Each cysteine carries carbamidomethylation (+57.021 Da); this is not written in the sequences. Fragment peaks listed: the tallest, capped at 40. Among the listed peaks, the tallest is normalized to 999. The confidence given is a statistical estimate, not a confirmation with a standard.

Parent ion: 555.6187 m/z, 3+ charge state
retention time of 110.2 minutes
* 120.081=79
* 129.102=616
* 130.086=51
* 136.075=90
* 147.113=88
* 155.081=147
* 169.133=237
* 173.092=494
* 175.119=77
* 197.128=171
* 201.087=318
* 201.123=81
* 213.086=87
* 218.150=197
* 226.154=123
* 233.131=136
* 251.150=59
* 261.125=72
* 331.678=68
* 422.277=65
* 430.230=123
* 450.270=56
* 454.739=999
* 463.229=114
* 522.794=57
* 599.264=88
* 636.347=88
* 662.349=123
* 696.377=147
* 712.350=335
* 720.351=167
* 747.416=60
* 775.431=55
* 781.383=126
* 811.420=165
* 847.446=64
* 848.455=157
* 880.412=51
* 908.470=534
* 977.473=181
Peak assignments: 147.113 [y1 +K]; 218.150 [y2 +A]; 430.230 [y4 +PD]; 880.412 [y7 +TWY]; 977.473 [y8 +P]; 720.351 [y12(2+)]; 226.154 [b2 +PK]; 129.102 [y1-H2O]; 130.086 [y1-NH3]; 201.123 [y2-NH3]; 136.075 [Y immonium]
Likeliest peptide: PKPDIHPTWYPDAK
Confidence in the match: 0.90
PTMs: none
Molecular formula: C79H113N19O21
Calculated mass: 1663.8358 Da
Error: -0.9 ppm
Backbone bonds with an ion: 6 of 13
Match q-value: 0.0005
Stretches of unproven order: P1-K2, P3-H6, T8-Y10, P11-D12

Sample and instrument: Recorded for this sample: organism: Synechococcus; treatment: cyanophage infection. The peptides come from proteins digested with trypsin. Setup: Q Exactive, HCD.